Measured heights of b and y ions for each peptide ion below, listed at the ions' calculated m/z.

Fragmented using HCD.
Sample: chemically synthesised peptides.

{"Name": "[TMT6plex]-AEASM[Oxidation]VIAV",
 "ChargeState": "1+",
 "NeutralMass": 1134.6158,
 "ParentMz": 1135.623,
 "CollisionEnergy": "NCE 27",
 "peak_list": [[301.21,80,"b1"],[430.25,190,"b2"],[501.29,230,"b3"],[588.32,210,"b4"],[735.35,350,"b5"],[834.42,779,"b6"],[947.51,999,"b7"],[1018.54,639,"b8"]]}

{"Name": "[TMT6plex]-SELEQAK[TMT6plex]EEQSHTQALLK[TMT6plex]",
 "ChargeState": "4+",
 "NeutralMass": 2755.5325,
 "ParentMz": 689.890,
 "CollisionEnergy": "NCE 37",
 "peak_list": [[317.20,30,"b1"],[376.28,519,"y1"],[446.24,90,"b2"],[489.36,589,"y2"],[520.33,50,"y7++"],[559.33,100,"b3"],[563.84,20,"y8++"],[602.44,450,"y3"],[618.99,120,"b12+++"],[622.87,160,"b7++"],[652.67,300,"b13+++"],[673.48,519,"y4"],[687.39,180,"b8++"],[688.37,140,"b4"],[690.40,999,"y14+++"],[695.36,300,"b14+++"],[719.04,250,"b15+++"],[751.91,260,"b9++"],[756.73,50,"b16+++"],[756.91,10,"y11++"],[794.43,20,"b17+++"],[801.54,240,"y5"],[815.94,340,"b10++"],[816.43,280,"b5"],[859.45,430,"b11++"],[887.47,30,"b6"],[902.59,180,"y6"],[927.98,50,"b12++"],[978.51,20,"b13++"],[1039.65,10,"y7"],[1042.54,10,"b14++"]]}

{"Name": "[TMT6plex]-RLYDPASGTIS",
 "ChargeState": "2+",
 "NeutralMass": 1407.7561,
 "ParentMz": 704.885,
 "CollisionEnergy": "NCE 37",
 "peak_list": [[219.13,74,"y2"],[386.27,63,"b1"],[437.75,74,"b5++"],[473.27,95,"b6++"],[499.36,21,"b2"],[516.79,95,"b7++"],[545.30,242,"b8++"],[595.82,210,"b9++"],[632.33,63,"y7"],[652.36,32,"b10++"],[662.42,63,"b3"],[777.45,999,"b4"],[874.50,11,"b5"],[945.54,74,"b6"],[1032.57,21,"b7"],[1089.59,105,"b8"],[1190.64,95,"b9"]]}

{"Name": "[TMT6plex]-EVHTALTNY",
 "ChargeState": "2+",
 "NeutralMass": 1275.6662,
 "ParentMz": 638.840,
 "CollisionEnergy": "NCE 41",
 "peak_list": [[182.08,50,"y1"],[296.12,50,"y2"],[348.70,999,"b4++"],[359.21,516,"b1"],[384.22,383,"b5++"],[440.76,50,"b6++"],[458.28,982,"b2"],[595.34,549,"b3"],[696.39,200,"b4"],[767.42,150,"b5"],[880.51,33,"b6"]]}

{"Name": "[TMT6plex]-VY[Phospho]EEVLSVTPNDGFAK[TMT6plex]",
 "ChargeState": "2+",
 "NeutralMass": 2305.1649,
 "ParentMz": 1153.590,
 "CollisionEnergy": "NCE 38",
 "peak_list": [[329.24,410,"b1"],[376.28,999,"y1"],[447.31,470,"y2"],[572.27,180,"b2"],[594.38,110,"y3"],[651.40,879,"y4"],[701.31,250,"b3"],[766.43,150,"y5"],[830.35,769,"b4"],[880.47,60,"y6"],[929.42,679,"b5"],[977.53,879,"y7"],[1042.51,430,"b6"],[1078.57,330,"y8"],[1129.54,90,"b7"],[1177.64,90,"y9"],[1264.67,190,"y10"],[1377.76,130,"y11"]]}

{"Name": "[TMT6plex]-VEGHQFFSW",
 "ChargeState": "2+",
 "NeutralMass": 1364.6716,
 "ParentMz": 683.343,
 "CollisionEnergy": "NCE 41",
 "peak_list": [[205.10,180,"y1"],[292.13,160,"y2"],[326.68,519,"b4++"],[329.24,180,"b1"],[390.71,999,"b5++"],[458.28,320,"b2"],[464.25,60,"b6++"],[515.30,819,"b3"],[652.36,869,"b4"],[780.42,100,"b5"],[927.49,10,"b6"]]}

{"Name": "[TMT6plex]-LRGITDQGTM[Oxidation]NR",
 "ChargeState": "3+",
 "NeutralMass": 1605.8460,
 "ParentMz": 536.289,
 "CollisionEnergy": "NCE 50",
 "peak_list": [[175.12,619,"y1"],[250.18,220,"b2++"],[269.13,50,"y4++"],[278.69,140,"b3++"],[289.16,200,"y2"],[335.23,30,"b4++"],[343.25,250,"b1"],[385.76,90,"b5++"],[436.20,10,"y3"],[443.27,999,"b6++"],[499.36,40,"b2"],[507.30,120,"b7++"],[535.81,90,"b8++"],[556.38,70,"b3"],[594.27,10,"y5"],[669.46,10,"b4"],[770.51,30,"b5"],[885.54,130,"b6"],[1013.59,10,"b7"],[1070.62,20,"b8"]]}

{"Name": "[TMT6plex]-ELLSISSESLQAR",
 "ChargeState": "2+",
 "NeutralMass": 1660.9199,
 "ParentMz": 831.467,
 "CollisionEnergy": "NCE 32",
 "peak_list": [[175.12,539,"y1"],[246.16,70,"y2"],[359.21,999,"b1"],[374.21,60,"y3"],[472.30,769,"b2"],[487.30,50,"y4"],[574.33,370,"y5"],[585.38,709,"b3"],[672.41,500,"b4"],[703.37,80,"y6"],[785.50,270,"b5"],[790.41,150,"y7"],[872.53,230,"b6"],[877.44,509,"y8"],[959.56,60,"b7"],[990.52,280,"y9"],[1077.55,789,"y10"],[1088.60,230,"b8"],[1175.64,140,"b9"],[1190.64,519,"y11"],[1288.72,120,"b10"],[1303.72,450,"y12"],[1416.78,120,"b11"],[1487.82,160,"b12"]]}